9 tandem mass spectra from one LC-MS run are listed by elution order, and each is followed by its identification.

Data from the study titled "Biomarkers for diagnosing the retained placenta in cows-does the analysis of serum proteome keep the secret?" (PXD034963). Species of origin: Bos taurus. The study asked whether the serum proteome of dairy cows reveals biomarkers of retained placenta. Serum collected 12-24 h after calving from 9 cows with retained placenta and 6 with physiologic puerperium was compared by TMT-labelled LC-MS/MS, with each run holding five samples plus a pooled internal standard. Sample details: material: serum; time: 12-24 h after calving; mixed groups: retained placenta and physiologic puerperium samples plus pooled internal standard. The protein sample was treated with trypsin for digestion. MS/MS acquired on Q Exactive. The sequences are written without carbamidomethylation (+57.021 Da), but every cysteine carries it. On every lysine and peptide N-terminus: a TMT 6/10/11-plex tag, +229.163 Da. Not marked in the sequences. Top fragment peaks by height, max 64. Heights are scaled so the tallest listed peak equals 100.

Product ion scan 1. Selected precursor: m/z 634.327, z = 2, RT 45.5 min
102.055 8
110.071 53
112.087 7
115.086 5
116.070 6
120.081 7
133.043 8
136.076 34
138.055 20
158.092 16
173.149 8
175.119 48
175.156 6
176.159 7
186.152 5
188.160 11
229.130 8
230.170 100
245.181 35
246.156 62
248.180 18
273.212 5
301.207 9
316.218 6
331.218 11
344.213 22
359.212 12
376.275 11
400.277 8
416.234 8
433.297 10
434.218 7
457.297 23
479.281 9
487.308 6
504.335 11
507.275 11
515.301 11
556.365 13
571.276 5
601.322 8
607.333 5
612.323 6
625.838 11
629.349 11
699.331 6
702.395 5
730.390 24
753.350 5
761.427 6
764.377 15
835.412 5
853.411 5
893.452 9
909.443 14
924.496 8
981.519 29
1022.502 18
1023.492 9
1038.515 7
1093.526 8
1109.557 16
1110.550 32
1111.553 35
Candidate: EGVNTYEAR
ID confidence: almost certain
Organism: Bos taurus
Peak assignments:
102.055 8 immonium E
110.071 53 ?
112.087 7 immonium R-NH3
115.086 5 ?
116.070 6 ?
120.081 7 ?
133.043 8 ?
136.076 34 immonium Y
138.055 20 ?
158.092 16 y1-NH3
173.149 8 ?
175.119 48 y1
175.156 6 ?
176.159 7 ?
186.152 5 ?
188.160 11 ?
229.130 8 y2-NH3
230.170 100 intact tag
245.181 35 ?
246.156 62 y2
248.180 18 ?
273.212 5 ?
301.207 9 ?
316.218 6 ?
331.218 11 a1
344.213 22 ?
359.212 12 b1
376.275 11 ?
400.277 8 ?
416.234 8 b2
433.297 10 ?
434.218 7 ?
457.297 23 ?
479.281 9 ?
487.308 6 a3
504.335 11 ?
507.275 11 ?
515.301 11 b3
556.365 13 ?
571.276 5 ?
601.322 8 ?
607.333 5 ?
612.323 6 b4-NH3
625.838 11 ?
629.349 11 b4
699.331 6 ?
702.395 5 a5
730.390 24 b5
753.350 5 y6
761.427 6 ?
764.377 15 ?
835.412 5 ?
853.411 5 ?
893.452 9 b6
909.443 14 y8
924.496 8 ?
981.519 29 ?
1022.502 18 b7
1023.492 9 ?
1038.515 7 ?
1093.526 8 b8
1109.557 16 ?
1110.550 32 ?
1111.553 35 ?

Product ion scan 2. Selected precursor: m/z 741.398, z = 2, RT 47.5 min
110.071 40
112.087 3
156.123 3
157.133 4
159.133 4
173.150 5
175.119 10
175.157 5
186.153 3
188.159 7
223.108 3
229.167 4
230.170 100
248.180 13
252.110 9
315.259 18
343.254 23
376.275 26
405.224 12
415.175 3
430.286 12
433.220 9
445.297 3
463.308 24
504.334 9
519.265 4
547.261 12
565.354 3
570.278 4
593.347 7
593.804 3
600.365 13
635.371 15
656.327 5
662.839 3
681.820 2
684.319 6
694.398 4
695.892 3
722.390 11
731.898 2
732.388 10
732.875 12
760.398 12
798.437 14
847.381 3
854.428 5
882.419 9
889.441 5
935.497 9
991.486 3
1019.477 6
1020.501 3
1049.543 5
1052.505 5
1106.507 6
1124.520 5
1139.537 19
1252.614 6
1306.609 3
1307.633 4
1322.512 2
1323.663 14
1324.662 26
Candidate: ISYECHSK
ID confidence: almost certain
Organism: Bos taurus
Peak assignments:
110.071 40 immonium H
112.087 3 ?
156.123 3 ?
157.133 4 ?
159.133 4 ?
173.150 5 ?
175.119 10 ?
175.157 5 ?
186.153 3 ?
188.159 7 ?
223.108 3 ?
229.167 4 ?
230.170 100 intact tag
248.180 13 ?
252.110 9 ?
315.259 18 a1
343.254 23 b1
376.275 26 y1
405.224 12 ?
415.175 3 ?
430.286 12 b2
433.220 9 ?
445.297 3 y2-H2O
463.308 24 y2
504.334 9 ?
519.265 4 ?
547.261 12 ?
565.354 3 a3
570.278 4 y7++
593.347 7 b3
593.804 3 ?
600.365 13 y3
635.371 15 ?
656.327 5 ?
662.839 3 ?
681.820 2 ?
684.319 6 ?
694.398 4 a4
695.892 3 ?
722.390 11 b4
731.898 2 ?
732.388 10 precursor-H2O++
732.875 12 precursor-NH3++
760.398 12 y4
798.437 14 ?
847.381 3 ?
854.428 5 a5
882.419 9 b5
889.441 5 y5
935.497 9 ?
991.486 3 a6
1019.477 6 b6
1020.501 3 ?
1049.543 5 ?
1052.505 5 y6
1106.507 6 b7
1124.520 5 ?
1139.537 19 y7
1252.614 6 ?
1306.609 3 ?
1307.633 4 ?
1322.512 2 ?
1323.663 14 ?
1324.662 26 ?

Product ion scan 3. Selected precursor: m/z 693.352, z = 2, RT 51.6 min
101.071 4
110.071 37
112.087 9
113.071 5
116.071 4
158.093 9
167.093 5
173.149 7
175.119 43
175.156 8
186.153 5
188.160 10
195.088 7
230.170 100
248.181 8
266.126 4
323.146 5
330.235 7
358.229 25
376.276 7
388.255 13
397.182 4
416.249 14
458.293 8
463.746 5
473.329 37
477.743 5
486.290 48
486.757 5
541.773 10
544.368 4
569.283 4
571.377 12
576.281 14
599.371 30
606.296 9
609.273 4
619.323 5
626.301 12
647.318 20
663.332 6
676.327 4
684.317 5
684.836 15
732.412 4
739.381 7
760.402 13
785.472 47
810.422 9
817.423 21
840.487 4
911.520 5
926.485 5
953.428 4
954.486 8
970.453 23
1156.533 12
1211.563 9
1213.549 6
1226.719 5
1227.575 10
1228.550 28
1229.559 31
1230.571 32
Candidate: WCAIGHQER
ID confidence: almost certain
Organism: Bos taurus
Peak assignments:
101.071 4 immonium Q
110.071 37 immonium H
112.087 9 immonium R-NH3
113.071 5 ?
116.071 4 ?
158.093 9 y1-NH3
167.093 5 ?
173.149 7 ?
175.119 43 y1
175.156 8 ?
186.153 5 ?
188.160 10 ?
195.088 7 ?
230.170 100 intact tag
248.181 8 ?
266.126 4 ?
323.146 5 internal GHQ
330.235 7 ?
358.229 25 ?
376.276 7 ?
388.255 13 a1
397.182 4 ?
416.249 14 b1
458.293 8 ?
463.746 5 ?
473.329 37 ?
477.743 5 b6++
486.290 48 ?
486.757 5 ?
541.773 10 b7++
544.368 4 ?
569.283 4 y4
571.377 12 ?
576.281 14 b2
599.371 30 ?
606.296 9 b8++
609.273 4 y5-NH3
619.323 5 a3
626.301 12 y5
647.318 20 b3
663.332 6 ?
676.327 4 ?
684.317 5 ?
684.836 15 precursor-NH3++
732.412 4 a4
739.381 7 y6
760.402 13 b4
785.472 47 ?
810.422 9 y7
817.423 21 b5
840.487 4 ?
911.520 5 ?
926.485 5 a6
953.428 4 y8-NH3
954.486 8 b6
970.453 23 y8
1156.533 12 ?
1211.563 9 ?
1213.549 6 ?
1226.719 5 ?
1227.575 10 ?
1228.550 28 ?
1229.559 31 ?
1230.571 32 ?

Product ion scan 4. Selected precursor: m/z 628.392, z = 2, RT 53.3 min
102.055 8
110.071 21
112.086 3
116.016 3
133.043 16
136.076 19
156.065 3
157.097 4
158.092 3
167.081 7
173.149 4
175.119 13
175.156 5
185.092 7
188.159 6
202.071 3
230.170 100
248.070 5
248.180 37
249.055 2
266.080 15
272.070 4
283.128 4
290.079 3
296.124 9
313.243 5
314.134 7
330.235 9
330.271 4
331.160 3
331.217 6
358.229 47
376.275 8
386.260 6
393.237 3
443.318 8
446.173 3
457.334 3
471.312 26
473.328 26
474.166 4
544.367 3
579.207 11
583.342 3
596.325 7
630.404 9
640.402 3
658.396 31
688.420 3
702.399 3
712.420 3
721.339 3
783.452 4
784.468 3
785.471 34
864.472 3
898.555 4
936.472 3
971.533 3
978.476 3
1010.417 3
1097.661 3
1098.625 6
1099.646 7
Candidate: QIPGSAPK
ID confidence: highly likely
Peak assignments:
102.055 8 ?
110.071 21 ?
112.086 3 ?
116.016 3 ?
133.043 16 ?
136.076 19 ?
156.065 3 ?
157.097 4 ?
158.092 3 ?
167.081 7 ?
173.149 4 ?
175.119 13 ?
175.156 5 ?
185.092 7 ?
188.159 6 ?
202.071 3 ?
230.170 100 intact tag
248.070 5 ?
248.180 37 ?
249.055 2 ?
266.080 15 ?
272.070 4 ?
283.128 4 ?
290.079 3 ?
296.124 9 ?
313.243 5 ?
314.134 7 ?
330.235 9 a1
330.271 4 ?
331.160 3 ?
331.217 6 ?
358.229 47 b1
376.275 8 y1
386.260 6 ?
393.237 3 y6++
443.318 8 a2
446.173 3 ?
457.334 3 ?
471.312 26 b2
473.328 26 y2
474.166 4 ?
544.367 3 y3
579.207 11 ?
583.342 3 ?
596.325 7 ?
630.404 9 ?
640.402 3 ?
658.396 31 ?
688.420 3 y5
702.399 3 ?
712.420 3 b5
721.339 3 ?
783.452 4 b6
784.468 3 ?
785.471 34 y6
864.472 3 ?
898.555 4 y7
936.472 3 ?
971.533 3 ?
978.476 3 ?
1010.417 3 ?
1097.661 3 ?
1098.625 6 ?
1099.646 7 ?

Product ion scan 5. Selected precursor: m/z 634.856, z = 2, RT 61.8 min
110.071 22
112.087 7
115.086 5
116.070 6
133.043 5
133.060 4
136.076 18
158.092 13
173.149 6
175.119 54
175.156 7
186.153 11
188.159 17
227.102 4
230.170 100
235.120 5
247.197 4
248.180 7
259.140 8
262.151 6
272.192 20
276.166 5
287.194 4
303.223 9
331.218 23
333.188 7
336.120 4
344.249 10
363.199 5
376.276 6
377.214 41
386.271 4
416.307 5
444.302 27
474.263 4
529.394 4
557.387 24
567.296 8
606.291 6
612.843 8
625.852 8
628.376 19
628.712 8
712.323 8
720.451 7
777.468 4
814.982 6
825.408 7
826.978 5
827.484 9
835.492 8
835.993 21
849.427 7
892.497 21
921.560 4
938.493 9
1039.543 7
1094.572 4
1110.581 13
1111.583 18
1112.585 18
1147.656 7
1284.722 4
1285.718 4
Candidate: TLIYGDTTR
ID confidence: almost certain
Peak assignments:
110.071 22 ?
112.087 7 immonium R-NH3
115.086 5 ?
116.070 6 ?
133.043 5 ?
133.060 4 ?
136.076 18 immonium Y
158.092 13 y1-NH3
173.149 6 ?
175.119 54 y1
175.156 7 ?
186.153 11 ?
188.159 17 ?
227.102 4 ?
230.170 100 intact tag
235.120 5 ?
247.197 4 ?
248.180 7 ?
259.140 8 y2-NH3
262.151 6 ?
272.192 20 ?
276.166 5 y2
287.194 4 ?
303.223 9 a1
331.218 23 b1
333.188 7 ?
336.120 4 internal YGD
344.249 10 ?
363.199 5 ?
376.276 6 ?
377.214 41 y3
386.271 4 ?
416.307 5 a2
444.302 27 b2
474.263 4 ?
529.394 4 a3
557.387 24 b3
567.296 8 ?
606.291 6 ?
612.843 8 ?
625.852 8 precursor-H2O++
628.376 19 ?
628.712 8 ?
712.323 8 y6
720.451 7 b4
777.468 4 b5
814.982 6 ?
825.408 7 y7
826.978 5 ?
827.484 9 ?
835.492 8 ?
835.993 21 ?
849.427 7 ?
892.497 21 b6
921.560 4 ?
938.493 9 y8
1039.543 7 ?
1094.572 4 ?
1110.581 13 ?
1111.583 18 ?
1112.585 18 ?
1147.656 7 ?
1284.722 4 ?
1285.718 4 ?

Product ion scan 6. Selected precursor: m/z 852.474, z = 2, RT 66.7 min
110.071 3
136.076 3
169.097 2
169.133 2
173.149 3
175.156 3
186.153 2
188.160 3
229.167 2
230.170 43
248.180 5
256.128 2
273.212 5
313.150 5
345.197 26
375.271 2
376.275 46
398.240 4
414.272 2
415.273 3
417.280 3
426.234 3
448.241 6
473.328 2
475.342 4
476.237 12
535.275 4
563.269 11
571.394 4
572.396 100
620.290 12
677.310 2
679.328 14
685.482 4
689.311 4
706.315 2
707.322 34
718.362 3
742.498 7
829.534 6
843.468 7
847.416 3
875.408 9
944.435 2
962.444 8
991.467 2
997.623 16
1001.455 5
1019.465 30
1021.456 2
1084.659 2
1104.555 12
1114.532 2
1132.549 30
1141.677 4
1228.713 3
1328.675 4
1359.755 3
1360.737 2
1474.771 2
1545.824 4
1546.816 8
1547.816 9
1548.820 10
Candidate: DMSGSPASGIPVK
ID confidence: almost certain
Organism: Bos taurus
Peak assignments:
110.071 3 ?
136.076 3 ?
169.097 2 internal PA
169.133 2 ?
173.149 3 ?
175.156 3 ?
186.153 2 ?
188.160 3 ?
229.167 2 ?
230.170 43 intact tag
248.180 5 ?
256.128 2 internal SPA
273.212 5 ?
313.150 5 internal GSPA
345.197 26 b1
375.271 2 ?
376.275 46 y1
398.240 4 ?
414.272 2 ?
415.273 3 y6++
417.280 3 ?
426.234 3 internal PASGI
448.241 6 a2
473.328 2 ?
475.342 4 y2
476.237 12 b2
535.275 4 a3
563.269 11 b3
571.394 4 ?
572.396 100 y3
620.290 12 b4
677.310 2 ?
679.328 14 a5
685.482 4 y4
689.311 4 b5-H2O
706.315 2 ?
707.322 34 b5
718.362 3 ?
742.498 7 y5
829.534 6 y6
843.468 7 precursor-H2O++
847.416 3 a7
875.408 9 b7
944.435 2 b8-H2O
962.444 8 b8
991.467 2 a9
997.623 16 y8
1001.455 5 b9-H2O
1019.465 30 b9
1021.456 2 ?
1084.659 2 y9
1104.555 12 a10
1114.532 2 b10-H2O
1132.549 30 b10
1141.677 4 y10
1228.713 3 y11
1328.675 4 b12
1359.755 3 y12
1360.737 2 ?
1474.771 2 ?
1545.824 4 ?
1546.816 8 ?
1547.816 9 ?
1548.820 10 ?

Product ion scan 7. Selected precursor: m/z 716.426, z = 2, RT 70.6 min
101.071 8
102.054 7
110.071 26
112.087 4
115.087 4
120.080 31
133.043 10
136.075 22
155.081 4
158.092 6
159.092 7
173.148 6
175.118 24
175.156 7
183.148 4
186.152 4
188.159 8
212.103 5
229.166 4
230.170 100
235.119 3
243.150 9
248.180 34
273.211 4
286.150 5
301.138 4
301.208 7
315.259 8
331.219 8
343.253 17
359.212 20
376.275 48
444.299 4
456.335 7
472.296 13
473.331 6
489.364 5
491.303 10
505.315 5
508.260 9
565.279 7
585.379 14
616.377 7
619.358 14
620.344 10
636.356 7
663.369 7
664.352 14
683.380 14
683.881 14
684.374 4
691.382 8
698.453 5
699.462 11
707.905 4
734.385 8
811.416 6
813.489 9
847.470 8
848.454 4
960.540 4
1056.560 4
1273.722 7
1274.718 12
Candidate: ELLIDNEK
ID confidence: almost certain
Organism: Bos taurus
Peak assignments:
101.071 8 ?
102.054 7 immonium E
110.071 26 ?
112.087 4 ?
115.087 4 ?
120.080 31 ?
133.043 10 ?
136.075 22 ?
155.081 4 ?
158.092 6 ?
159.092 7 ?
173.148 6 ?
175.118 24 ?
175.156 7 ?
183.148 4 ?
186.152 4 ?
188.159 8 ?
212.103 5 ?
229.166 4 ?
230.170 100 intact tag
235.119 3 ?
243.150 9 ?
248.180 34 ?
273.211 4 ?
286.150 5 ?
301.138 4 ?
301.208 7 ?
315.259 8 ?
331.219 8 a1
343.253 17 ?
359.212 20 b1
376.275 48 y1
444.299 4 a2
456.335 7 ?
472.296 13 b2
473.331 6 ?
489.364 5 ?
491.303 10 ?
505.315 5 y2
508.260 9 ?
565.279 7 ?
585.379 14 b3
616.377 7 ?
619.358 14 y3
620.344 10 ?
636.356 7 ?
663.369 7 ?
664.352 14 ?
683.380 14 ?
683.881 14 ?
684.374 4 ?
691.382 8 ?
698.453 5 ?
699.462 11 ?
707.905 4 precursor-NH3++
734.385 8 y4
811.416 6 ?
813.489 9 b5
847.470 8 y5
848.454 4 ?
960.540 4 ?
1056.560 4 ?
1273.722 7 ?
1274.718 12 ?

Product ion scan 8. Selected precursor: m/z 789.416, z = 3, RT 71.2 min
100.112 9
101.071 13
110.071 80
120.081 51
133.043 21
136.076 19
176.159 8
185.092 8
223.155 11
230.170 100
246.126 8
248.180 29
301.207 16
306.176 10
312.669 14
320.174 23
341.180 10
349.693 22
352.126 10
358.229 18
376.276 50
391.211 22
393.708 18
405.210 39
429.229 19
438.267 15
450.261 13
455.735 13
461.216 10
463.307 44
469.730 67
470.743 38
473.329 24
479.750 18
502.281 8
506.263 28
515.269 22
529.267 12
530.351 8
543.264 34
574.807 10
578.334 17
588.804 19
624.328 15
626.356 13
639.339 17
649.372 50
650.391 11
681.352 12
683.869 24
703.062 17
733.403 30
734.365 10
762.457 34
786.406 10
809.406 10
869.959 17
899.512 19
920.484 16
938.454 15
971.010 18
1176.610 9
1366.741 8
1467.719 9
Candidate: ANSHFATAFYQHLADSK
ID confidence: almost certain
Organism: Bos taurus
Peak assignments:
100.112 9 ?
101.071 13 immonium Q
110.071 80 immonium H
120.081 51 immonium F
133.043 21 ?
136.076 19 immonium Y
176.159 8 ?
185.092 8 ?
223.155 11 y2-H2O++
230.170 100 intact tag
246.126 8 ?
248.180 29 ?
301.207 16 b1
306.176 10 ?
312.669 14 ?
320.174 23 b4++
341.180 10 ?
349.693 22 ?
352.126 10 ?
358.229 18 ?
376.276 50 y1
391.211 22 ?
393.708 18 b5++
405.210 39 ?
429.229 19 b6++
438.267 15 ?
450.261 13 y6++
455.735 13 ?
461.216 10 ?
463.307 44 y2
469.730 67 ?
470.743 38 b7-H2O++
473.329 24 ?
479.750 18 b7++
502.281 8 b3
506.263 28 b8-H2O++
515.269 22 b8++
529.267 12 ?
530.351 8 ?
543.264 34 ?
574.807 10 ?
578.334 17 y3
588.804 19 b9++
624.328 15 ?
626.356 13 ?
639.339 17 b4
649.372 50 y4
650.391 11 ?
681.352 12 ?
683.869 24 ?
703.062 17 ?
733.403 30 ?
734.365 10 b11++
762.457 34 y5
786.406 10 b5
809.406 10 ?
869.959 17 ?
899.512 19 y6
920.484 16 ?
938.454 15 ?
971.010 18 ?
1176.610 9 b9
1366.741 8 ?
1467.719 9 b11

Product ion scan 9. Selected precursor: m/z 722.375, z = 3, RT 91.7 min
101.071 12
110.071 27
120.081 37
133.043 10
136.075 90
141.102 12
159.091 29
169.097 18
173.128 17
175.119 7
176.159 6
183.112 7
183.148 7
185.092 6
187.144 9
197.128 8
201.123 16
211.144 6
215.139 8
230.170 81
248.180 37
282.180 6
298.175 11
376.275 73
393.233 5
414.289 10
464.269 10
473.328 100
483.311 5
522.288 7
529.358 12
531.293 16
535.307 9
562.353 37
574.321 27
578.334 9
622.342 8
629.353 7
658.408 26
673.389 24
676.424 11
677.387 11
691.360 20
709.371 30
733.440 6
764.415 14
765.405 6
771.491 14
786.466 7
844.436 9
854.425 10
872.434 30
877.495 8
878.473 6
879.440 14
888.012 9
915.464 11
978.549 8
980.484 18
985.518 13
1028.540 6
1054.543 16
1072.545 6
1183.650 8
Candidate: YAASSYLSLTDSDWK
ID confidence: almost certain
Peak assignments:
101.071 12 ?
110.071 27 ?
120.081 37 ?
133.043 10 ?
136.075 90 immonium Y
141.102 12 ?
159.091 29 immonium W
169.097 18 ?
173.128 17 ?
175.119 7 ?
176.159 6 ?
183.112 7 ?
183.148 7 ?
185.092 6 ?
187.144 9 ?
197.128 8 ?
201.123 16 ?
211.144 6 ?
215.139 8 ?
230.170 81 intact tag
248.180 37 ?
282.180 6 ?
298.175 11 ?
376.275 73 y1
393.233 5 b1
414.289 10 ?
464.269 10 b2
473.328 100 ?
483.311 5 ?
522.288 7 ?
529.358 12 ?
531.293 16 ?
535.307 9 b3
562.353 37 y2
574.321 27 ?
578.334 9 ?
622.342 8 b4
629.353 7 ?
658.408 26 ?
673.389 24 ?
676.424 11 ?
677.387 11 y3
691.360 20 b5-H2O
709.371 30 b5
733.440 6 ?
764.415 14 y4
765.405 6 ?
771.491 14 ?
786.466 7 ?
844.436 9 a6
854.425 10 b6-H2O
872.434 30 b6
877.495 8 ?
878.473 6 ?
879.440 14 y5
888.012 9 ?
915.464 11 ?
978.549 8 ?
980.484 18 y6
985.518 13 b7
1028.540 6 ?
1054.543 16 b8-H2O
1072.545 6 b8
1183.650 8 ?